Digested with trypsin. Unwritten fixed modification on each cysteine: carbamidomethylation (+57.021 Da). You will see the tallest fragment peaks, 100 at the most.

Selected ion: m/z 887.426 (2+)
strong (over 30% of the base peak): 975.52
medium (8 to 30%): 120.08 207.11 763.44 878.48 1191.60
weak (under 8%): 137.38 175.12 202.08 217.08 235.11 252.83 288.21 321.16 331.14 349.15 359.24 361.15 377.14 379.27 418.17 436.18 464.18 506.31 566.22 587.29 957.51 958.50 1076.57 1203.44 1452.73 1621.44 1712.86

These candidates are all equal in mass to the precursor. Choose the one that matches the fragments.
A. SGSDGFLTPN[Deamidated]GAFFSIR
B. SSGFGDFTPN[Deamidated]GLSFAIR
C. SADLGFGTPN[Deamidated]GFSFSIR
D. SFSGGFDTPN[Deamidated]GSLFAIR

Choice D (SFSGGFDTPN[Deamidated]GSLFAIR). Ion matches (b and y): 2 for A, 9 for B, 2 for C and 12 for D.

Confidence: 99%
What each peak is: [(120.08, "F immonium"), (175.12, "y1"), (202.08, "int. SGG"), (207.11, "a2"), (217.08, "int. DT"), (235.11, "b2"), (288.21, "y2"), (349.15, "int. FSGG"), (359.24, "y3"), (361.15, "b4-H2O"), (418.17, "b5-H2O"), (436.18, "b5"), (506.31, "y4"), (587.29, "y11-H2O 2+"), (763.44, "y7"), (878.48, "y8"), (957.51, "y9-H2O"), (958.50, "y9-NH3"), (975.52, "y9"), (1076.57, "y10"), (1191.60, "y11"), (1452.73, "y14")]